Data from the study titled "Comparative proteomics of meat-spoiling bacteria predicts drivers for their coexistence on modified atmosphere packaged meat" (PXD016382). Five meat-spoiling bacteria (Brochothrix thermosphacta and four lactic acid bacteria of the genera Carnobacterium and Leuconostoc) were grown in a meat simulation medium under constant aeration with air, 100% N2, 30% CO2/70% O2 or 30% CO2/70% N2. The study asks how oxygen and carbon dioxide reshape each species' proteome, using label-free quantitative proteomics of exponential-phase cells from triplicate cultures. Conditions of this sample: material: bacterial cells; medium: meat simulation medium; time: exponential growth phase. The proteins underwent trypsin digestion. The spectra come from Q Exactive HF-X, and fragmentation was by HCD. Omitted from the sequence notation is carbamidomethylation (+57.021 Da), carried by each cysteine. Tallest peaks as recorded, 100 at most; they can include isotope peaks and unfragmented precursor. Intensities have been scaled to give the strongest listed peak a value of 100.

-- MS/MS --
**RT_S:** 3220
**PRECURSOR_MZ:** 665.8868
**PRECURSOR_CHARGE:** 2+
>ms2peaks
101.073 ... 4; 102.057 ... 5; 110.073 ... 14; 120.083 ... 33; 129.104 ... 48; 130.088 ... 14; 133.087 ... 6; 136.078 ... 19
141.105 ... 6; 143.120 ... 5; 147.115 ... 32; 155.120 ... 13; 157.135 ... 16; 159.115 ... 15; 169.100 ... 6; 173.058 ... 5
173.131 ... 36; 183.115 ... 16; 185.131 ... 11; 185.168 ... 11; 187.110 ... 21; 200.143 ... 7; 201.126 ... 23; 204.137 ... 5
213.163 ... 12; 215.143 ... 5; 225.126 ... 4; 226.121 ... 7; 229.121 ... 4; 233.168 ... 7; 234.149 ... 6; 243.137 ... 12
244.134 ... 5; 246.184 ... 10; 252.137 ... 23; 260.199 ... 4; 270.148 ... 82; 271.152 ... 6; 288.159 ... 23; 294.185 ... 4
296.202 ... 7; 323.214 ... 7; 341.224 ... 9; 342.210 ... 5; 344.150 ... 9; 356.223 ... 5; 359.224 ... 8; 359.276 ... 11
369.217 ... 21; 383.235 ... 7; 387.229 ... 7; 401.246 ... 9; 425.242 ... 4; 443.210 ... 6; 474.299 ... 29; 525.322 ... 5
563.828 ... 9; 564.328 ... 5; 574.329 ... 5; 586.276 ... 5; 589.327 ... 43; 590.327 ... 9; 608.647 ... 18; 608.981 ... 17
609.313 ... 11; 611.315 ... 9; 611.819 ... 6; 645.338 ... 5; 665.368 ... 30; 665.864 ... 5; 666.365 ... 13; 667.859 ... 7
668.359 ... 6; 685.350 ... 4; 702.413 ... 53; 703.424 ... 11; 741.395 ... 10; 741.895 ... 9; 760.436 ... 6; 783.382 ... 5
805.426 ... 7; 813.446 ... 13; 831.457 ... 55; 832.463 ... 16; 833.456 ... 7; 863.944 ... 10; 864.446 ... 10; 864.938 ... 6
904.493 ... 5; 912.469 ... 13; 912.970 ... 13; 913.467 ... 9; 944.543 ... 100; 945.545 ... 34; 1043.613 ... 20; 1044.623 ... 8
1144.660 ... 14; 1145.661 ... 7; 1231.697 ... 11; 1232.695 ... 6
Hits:
1. VSTVLELN(deam)DLVK 0.99
Mods: deamidation on N8
Elemental formula: C59H103N13O21
Monoisotopic mass: 1329.7391 Da
Mass error: +14.9 ppm
Matched intensity: 62%
Bond coverage: 10 of 11
From protein: Large ribosomal subunit protein bL12 (rplL, A0AAW9K7U4)
Protein positions: 14-25
Protein's organism: Carnobacterium maltaromaticum
Observed mass: 1329.759 Da
Fragment matches:
102.057: Imm-E
129.104: y1-H2O
130.088: y1-NH3
147.115: y1
159.115: a2
169.100: b2-H2O
173.131: int(TV-CO)
183.115: int(TV-H2O)
185.168: int(VL-CO)
187.110: b2
201.126: int(TV)
213.163: int(VL)
215.143: int(LE-CO)
225.126: int(LE-H2O)
229.121: int(LN(deam))
243.137: int(LE)
246.184: y2
270.148: b3-H2O
271.152: b3-H2O isotope
288.159: b3
344.150: int(LN(deam)D)
356.223: int(LEL)
369.217: b4-H2O
387.229: b4
401.246: int(STVL)
474.299: y4
563.828: y10-H2O++
564.328: y10-H2O++ isotope
589.327: y5
590.327: y5 isotope
702.413: y6
813.446: y7-H2O
831.457: y7
832.463: y7 isotope
944.543: y8
945.545: y8 isotope
1043.613: y9
1044.623: y9 isotope
1144.660: y10
1145.661: y10 isotope
1231.697: y11
1232.695: y11 isotope